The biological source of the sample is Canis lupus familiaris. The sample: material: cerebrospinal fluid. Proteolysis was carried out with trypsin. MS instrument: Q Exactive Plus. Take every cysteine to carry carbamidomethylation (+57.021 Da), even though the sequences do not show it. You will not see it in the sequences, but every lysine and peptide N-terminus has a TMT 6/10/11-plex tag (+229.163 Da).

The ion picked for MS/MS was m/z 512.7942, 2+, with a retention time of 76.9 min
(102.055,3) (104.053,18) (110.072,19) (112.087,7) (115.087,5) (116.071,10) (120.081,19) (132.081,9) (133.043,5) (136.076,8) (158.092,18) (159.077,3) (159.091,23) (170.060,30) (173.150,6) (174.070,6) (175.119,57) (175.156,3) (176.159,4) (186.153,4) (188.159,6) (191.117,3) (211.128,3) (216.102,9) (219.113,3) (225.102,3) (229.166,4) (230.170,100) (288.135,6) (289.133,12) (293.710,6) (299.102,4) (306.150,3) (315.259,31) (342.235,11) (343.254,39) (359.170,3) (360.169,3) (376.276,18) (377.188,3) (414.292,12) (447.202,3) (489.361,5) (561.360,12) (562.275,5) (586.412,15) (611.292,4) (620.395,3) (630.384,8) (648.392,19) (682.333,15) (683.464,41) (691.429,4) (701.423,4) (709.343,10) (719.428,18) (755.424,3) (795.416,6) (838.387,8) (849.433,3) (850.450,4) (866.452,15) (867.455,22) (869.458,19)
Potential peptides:
* IAFSAMR: 98%
Elemental formula: C43[13C]4H78N11[15N]O11S | Cleavages seen: 6 of 6 | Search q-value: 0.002 | Precursor neutral mass: 1023.574 Da | Order not shown by the fragments: none
Assignments: [(175.12, "y1 +R"), (611.29, "y5"), (306.15, "y5++"), (682.33, "y6 +A"), (343.25, "b1 +I"), (414.29, "b2 +A"), (561.36, "b3 +F"), (648.39, "b4 +S"), (719.43, "b5 +A"), (158.09, "y1-NH3"), (289.13, "y2-NH3"), (360.17, "y3-NH3"), (447.20, "y4-NH3"), (630.38, "b4-H2O"), (701.42, "b5-H2O"), (315.26, "a1"), (620.40, "a4"), (691.43, "a5"), (104.05, "imm M"), (112.09, "imm R-NH3"), (120.08, "imm F"), (230.17, "cleaved tag")]